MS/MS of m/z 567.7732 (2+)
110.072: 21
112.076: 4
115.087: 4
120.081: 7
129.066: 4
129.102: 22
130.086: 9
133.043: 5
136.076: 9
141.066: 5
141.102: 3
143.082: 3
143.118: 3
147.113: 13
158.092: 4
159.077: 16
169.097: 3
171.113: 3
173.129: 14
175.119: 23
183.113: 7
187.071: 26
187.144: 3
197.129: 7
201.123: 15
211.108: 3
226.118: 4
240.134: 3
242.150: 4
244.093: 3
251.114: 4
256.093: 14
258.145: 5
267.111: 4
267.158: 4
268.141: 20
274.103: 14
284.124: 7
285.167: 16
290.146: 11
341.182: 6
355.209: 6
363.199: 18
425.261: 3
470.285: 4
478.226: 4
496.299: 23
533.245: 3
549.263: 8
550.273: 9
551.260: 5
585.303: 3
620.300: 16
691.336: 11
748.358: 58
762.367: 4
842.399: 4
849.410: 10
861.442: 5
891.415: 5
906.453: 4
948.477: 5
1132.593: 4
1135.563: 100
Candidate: ADSLGAAADTSR
How sure: 0.99
Modified residues: none; Mass error: +0.5 ppm; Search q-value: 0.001; Order taken from the database: A1-D2, T10-S11
Ions assigned: 175.119 is y1; 363.199 is y3; 478.226 is y4; 549.263 is y5; 620.300 is y6; 691.336 is y7; 748.358 is y8; 861.442 is y9; 948.477 is y10; 187.071 is b2; 274.103 is b3; 158.092 is y1-NH3; 256.093 is b3-H2O; 159.077 is a2; 240.134 is internal SLG-H2O; 242.150 is internal LGA; 258.145 is internal SLG

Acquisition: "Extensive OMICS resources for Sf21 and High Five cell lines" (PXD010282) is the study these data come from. The study's record names Spodoptera frugiperda and Trichoplusia ni. Conditions of this sample: strain: Sf21; material: cells; extract: tryptic peptides, high pH reversed-phase prefractionated; method: MaxQuant Andromeda peak list, HCD FTMS. Enzymatic digestion was performed using trypsin. Fragment peaks have been charge-reduced to 1+ wherever their charge could be determined.